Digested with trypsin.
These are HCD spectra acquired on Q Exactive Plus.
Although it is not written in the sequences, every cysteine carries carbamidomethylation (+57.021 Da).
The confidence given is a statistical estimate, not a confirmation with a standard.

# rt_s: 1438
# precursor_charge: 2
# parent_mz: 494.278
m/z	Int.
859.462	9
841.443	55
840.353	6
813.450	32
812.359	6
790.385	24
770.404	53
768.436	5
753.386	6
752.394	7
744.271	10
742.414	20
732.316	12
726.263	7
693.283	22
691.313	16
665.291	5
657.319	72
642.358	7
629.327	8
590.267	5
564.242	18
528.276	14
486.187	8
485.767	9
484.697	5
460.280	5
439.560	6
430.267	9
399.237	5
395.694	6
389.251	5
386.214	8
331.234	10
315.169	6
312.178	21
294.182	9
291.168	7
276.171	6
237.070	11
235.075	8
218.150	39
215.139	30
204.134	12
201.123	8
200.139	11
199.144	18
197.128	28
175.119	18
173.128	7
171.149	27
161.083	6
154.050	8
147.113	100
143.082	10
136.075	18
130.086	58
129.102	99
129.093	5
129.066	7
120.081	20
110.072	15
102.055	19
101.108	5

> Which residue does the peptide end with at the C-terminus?
It is lysine (K).

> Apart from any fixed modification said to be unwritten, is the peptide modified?
No reportable modification.

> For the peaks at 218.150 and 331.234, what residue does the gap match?
The distance between the peaks is 113.084, which fits the residue mass of leucine or isoleucine (L/I), 113.084.

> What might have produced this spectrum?
1. RLEEELAK - 0.99

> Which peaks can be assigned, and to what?
101.108: immonium K
102.055: immonium E
129.102: y1-H2O+
130.086: y1-NH3+
147.113: y1+
200.139: y2-H2O+
201.123: y2-NH3+
218.150: y2+
331.234: y3+
399.237: b3+
460.280: y4+
485.767: parent-NH3++
528.276: b4+
629.327: a5+
657.319: b5+
752.394: b6-H2O+
770.404: b6+
813.450: a7+
841.443: b7+

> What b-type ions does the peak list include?
b3, b4, b5, b6 and b7.

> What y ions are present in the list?
y1, y2, y3 and y4.